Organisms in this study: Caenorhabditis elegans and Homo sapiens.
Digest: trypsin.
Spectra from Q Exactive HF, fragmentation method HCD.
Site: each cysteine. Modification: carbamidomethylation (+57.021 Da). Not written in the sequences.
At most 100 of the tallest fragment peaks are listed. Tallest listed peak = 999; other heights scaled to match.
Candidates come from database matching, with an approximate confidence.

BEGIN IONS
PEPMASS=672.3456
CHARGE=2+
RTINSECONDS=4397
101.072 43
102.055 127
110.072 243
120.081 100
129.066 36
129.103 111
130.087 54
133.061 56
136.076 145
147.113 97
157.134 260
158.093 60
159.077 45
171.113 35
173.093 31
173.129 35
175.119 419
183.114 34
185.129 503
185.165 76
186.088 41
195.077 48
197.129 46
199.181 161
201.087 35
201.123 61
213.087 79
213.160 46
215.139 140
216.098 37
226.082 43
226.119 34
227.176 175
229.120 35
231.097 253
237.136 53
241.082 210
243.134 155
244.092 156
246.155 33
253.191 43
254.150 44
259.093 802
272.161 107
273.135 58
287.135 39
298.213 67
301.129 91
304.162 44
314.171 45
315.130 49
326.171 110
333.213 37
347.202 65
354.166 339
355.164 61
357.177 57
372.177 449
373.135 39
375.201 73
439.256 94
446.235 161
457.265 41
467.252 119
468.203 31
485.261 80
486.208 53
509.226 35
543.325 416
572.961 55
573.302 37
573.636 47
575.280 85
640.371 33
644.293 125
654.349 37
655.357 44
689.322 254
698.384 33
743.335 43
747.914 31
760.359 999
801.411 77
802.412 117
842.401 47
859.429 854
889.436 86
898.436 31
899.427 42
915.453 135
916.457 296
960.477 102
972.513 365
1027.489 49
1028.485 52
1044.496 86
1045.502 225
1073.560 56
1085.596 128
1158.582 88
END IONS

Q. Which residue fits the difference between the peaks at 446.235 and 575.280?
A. They sit 129.045 apart, and that matches glutamate (E) (residue mass 129.043).

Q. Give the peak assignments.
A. y1 at 175.12, y2 at 304.16, y3 at 375.20, y4 at 446.24, y5 at 575.28, y6 at 689.32, y7 at 760.36, y8 at 859.43, y9 at 972.51, y10 at 1085.60, b2 at 259.09, b3 at 372.18, b4 at 485.26, y1-NH3 at 158.09, y2-NH3 at 287.14, y7-NH3 at 743.34, y8-NH3 at 842.40, b2-H2O at 241.08, b3-H2O at 354.17, b4-H2O at 467.25, a1 at 102.06, a2 at 231.10, a4 at 457.27, internal VA at 171.11, internal EA-CO at 173.09, internal LV-CO at 185.17, internal AN at 186.09, internal LL-CO at 199.18, internal EA at 201.09, internal LV at 213.16, internal EL-CO at 215.14, internal NE-CO at 216.10, internal NE-H2O at 226.08, internal LL at 227.18, internal EL at 243.13, internal NE at 244.09, internal ANE at 315.13

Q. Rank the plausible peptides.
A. EELLVANEAAER - 99%
Looks chimeric with: SAILASEAVQAER, charge 2, m/z 672.86; its peaks: b2 at 159.08, b3 at 272.16, y8 at 889.44, y9 at 960.48, y10 at 1073.56